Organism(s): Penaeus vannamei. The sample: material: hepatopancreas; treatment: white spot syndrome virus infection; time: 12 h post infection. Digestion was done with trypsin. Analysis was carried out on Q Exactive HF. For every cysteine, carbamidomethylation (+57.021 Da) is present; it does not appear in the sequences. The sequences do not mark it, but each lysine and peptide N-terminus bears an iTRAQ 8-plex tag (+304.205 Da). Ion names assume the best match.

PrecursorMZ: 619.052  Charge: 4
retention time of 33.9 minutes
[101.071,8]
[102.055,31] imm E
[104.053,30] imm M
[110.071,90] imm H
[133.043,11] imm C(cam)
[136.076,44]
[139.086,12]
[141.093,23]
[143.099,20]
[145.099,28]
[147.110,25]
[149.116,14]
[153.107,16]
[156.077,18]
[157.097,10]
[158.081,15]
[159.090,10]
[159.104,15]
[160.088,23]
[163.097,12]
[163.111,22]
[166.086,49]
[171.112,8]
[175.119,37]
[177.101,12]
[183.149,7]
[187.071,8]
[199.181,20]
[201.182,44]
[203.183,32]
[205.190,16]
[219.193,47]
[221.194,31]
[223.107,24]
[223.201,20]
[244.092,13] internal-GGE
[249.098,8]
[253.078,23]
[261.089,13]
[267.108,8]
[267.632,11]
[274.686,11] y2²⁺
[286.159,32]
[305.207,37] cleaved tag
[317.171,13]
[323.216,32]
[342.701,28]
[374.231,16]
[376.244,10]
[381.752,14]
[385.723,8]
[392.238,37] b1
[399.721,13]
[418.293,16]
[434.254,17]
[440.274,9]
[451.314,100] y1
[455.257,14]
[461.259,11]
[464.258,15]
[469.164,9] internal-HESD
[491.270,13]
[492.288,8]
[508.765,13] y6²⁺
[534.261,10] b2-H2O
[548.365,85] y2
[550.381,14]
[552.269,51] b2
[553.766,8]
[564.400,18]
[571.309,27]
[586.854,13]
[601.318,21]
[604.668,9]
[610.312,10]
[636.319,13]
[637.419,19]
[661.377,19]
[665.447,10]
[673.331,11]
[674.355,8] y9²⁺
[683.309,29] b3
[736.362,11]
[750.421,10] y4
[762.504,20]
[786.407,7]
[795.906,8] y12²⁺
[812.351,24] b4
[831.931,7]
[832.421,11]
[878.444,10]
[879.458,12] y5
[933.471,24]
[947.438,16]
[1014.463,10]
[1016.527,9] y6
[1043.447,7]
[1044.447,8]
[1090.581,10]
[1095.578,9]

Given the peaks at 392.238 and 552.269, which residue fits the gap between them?
Spacing 160.031 -> cysteine (C) with carbamidomethylation, residue mass 160.031.

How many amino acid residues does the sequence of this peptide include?
Length: 17 residues.

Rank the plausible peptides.
SCMEAGGEIAFHESDPK
Assignment confidence: 99%
Alternative assignments: none